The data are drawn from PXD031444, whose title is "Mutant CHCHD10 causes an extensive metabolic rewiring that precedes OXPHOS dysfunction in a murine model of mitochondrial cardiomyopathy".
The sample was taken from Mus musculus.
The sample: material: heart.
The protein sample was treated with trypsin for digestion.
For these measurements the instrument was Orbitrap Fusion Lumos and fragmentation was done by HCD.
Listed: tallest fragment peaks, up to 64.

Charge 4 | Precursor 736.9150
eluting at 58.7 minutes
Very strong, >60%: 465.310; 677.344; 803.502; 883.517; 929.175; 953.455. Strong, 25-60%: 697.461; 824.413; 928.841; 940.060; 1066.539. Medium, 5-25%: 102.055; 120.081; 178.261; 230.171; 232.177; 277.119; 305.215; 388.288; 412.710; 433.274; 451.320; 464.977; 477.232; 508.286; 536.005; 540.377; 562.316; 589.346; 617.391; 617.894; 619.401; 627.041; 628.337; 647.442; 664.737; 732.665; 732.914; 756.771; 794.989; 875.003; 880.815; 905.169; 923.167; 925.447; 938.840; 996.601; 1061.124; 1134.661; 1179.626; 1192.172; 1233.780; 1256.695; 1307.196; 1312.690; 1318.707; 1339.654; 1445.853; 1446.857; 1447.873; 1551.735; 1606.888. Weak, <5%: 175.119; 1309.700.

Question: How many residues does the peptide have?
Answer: Residue count: 17.

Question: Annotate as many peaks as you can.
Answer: 953.455 = b5, 803.502 = y9(2+), 677.344 = b3, 465.310 = y7(3+), 883.517 = y10(2+), 697.461 = y7(2+), 1066.539 = b6, 940.060 = y11(2+), 824.413 = b4, 120.081 = F immonium, 451.320 = y1, 1179.626 = b7, 433.274 = b1, 996.601 = y12(2+), 647.442 = y3, 589.346 = y10(3+), 1551.735 = b10, 562.316 = b2, 536.005 = y9(3+), 794.989 = y9-NH3(2+), 1256.695 = y16(2+), 305.215 = cleaved tag, 875.003 = y10-NH3(2+), 627.041 = y11(3+), 664.737 = y12(3+), 1061.124 = y13(2+), 1192.172 = y15(2+), 277.119 = internal-FE, 102.055 = E immonium, 732.665 = parent-NH3(4+), 1134.661 = y14(2+), 756.771 = y14(3+), 540.377 = y4(2+), 732.914 = parent-NH3(4+) M+1, 1339.654 = b8

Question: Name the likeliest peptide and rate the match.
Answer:
- (tmtpro)-QEDFELLC(cam)PDGTRK(tmtpro)PVK(tmtpro) (0.99)

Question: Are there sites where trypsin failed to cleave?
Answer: The number of missed sites is 1: after R13.

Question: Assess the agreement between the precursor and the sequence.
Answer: The theoretical m/z is 736.9150, which gives an error of 0.0 ppm.

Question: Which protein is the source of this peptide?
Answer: Serotransferrin (Tf, Q921I1), residues 576 to 592 (not unique: other genes encoding it, 1).

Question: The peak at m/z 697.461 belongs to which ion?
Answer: m/z 697.461: y7(2+), the last 7 residues (GTRKPVK), charge 2+.